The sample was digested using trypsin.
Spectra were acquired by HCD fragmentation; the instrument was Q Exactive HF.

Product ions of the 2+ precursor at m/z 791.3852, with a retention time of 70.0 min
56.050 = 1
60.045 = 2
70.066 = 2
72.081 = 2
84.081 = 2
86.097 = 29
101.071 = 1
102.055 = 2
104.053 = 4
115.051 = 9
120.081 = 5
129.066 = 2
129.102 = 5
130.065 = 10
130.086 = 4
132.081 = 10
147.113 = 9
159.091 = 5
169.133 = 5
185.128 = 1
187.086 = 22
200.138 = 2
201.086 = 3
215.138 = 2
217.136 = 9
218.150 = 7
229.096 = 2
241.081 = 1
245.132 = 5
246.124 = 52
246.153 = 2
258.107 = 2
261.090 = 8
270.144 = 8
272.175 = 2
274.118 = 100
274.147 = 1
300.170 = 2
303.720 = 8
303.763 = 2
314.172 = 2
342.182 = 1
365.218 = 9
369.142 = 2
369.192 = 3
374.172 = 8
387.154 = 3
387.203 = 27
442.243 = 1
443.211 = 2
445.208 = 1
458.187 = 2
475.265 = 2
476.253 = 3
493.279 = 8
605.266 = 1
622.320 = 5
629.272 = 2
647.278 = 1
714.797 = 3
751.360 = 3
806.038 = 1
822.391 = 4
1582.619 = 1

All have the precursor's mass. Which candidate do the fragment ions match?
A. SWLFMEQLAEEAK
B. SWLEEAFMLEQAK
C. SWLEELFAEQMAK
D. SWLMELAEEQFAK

Which one? D, SWLMELAEEQFAK. Totals of matched b and y ions: 4 for A, 4 for B, 4 for C and 10 for D.

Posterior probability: 99%
Labelled peaks: 147.113 y1, 218.150 y2, 365.218 y3, 493.279 y4, 622.320 y5, 751.360 y6, 822.391 y7, 274.118 b2, 387.203 b3, 647.278 b5, 129.102 y1-H2O, 130.086 y1-NH3, 200.138 y2-H2O, 475.265 y4-H2O, 476.253 y4-NH3, 369.192 b3-H2O, 629.272 b5-H2O, 60.045 a1, 246.124 a2, 185.128 int. LA, 201.086 int. AE, 217.136 int. LM-CO, 245.132 int. LM, 258.107 int. EQ, 261.090 int. ME, 272.175 int. WL-CO, 300.170 int. WL, 314.172 int. ELA, 374.172 int. LME, 443.211 int. ELAE, 445.208 int. MELA, 458.187 int. AEEQ, 84.081 K-NH3 immonium, 86.097 L/I immonium, 101.071 Q immonium, 102.055 E immonium, 104.053 M immonium, 120.081 F immonium, 159.091 W immonium